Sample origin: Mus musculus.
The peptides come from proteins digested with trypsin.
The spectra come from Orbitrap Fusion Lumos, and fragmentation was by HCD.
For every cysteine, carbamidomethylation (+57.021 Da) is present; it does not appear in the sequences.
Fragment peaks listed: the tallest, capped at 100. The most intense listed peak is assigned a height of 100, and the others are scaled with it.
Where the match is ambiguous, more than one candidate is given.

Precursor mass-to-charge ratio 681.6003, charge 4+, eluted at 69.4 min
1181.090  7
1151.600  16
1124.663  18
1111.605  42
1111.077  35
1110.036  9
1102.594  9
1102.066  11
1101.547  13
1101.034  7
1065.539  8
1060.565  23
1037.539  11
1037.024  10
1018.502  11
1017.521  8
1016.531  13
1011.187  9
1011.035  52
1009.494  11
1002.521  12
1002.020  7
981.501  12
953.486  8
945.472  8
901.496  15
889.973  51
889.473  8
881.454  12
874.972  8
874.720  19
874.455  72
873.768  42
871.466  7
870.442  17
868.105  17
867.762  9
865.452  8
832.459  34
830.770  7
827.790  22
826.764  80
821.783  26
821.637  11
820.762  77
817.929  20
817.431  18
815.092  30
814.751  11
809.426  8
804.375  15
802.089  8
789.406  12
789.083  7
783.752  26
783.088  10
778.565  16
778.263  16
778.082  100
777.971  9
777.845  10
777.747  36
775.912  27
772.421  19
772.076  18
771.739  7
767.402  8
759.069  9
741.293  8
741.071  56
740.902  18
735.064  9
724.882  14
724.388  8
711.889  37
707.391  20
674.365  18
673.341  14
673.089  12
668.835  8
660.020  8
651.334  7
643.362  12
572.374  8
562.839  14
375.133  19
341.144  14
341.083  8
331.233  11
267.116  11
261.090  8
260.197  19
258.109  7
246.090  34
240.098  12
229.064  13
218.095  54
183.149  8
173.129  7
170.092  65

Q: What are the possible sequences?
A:
- NMEQTVK(+114.04)DLQHRLDEAEQLALK (confidence 99%)

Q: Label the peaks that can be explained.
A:
mz,ion
826.764,y(20)^3
741.071,y(18)^3
218.095,a(2)
1011.035,y(16)^2
889.973,y(15)^2
1111.605,y(10)-H2O
711.889,y(12)^2
246.090,b(2)
832.459,y(14)^2
775.912,y(13)^2
783.752,y(19)^3
1060.565,y(17)^2
707.391,y(17)^3
260.197,y(2)
375.133,b(3)
674.365,y(16)^3
870.442,y(21)^3
901.496,y(8)
1016.531,y(9)
229.064,b(2)-NH3
1002.521,y(16)-NH3^2
881.454,y(15)-NH3^2
643.362,y(11)^2
331.233,y(3)
1102.594,y(18)-NH3^2
572.374,y(5)
767.402,y(13)-NH3^2
1002.020,y(16)-H2O^2

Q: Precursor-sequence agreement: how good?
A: A theoretical m/z of 681.6000 puts the error at +0.5 ppm.

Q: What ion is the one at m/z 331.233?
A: mz=331.233; ion=y(3); description=the last 3 residues (ALK), charge 1+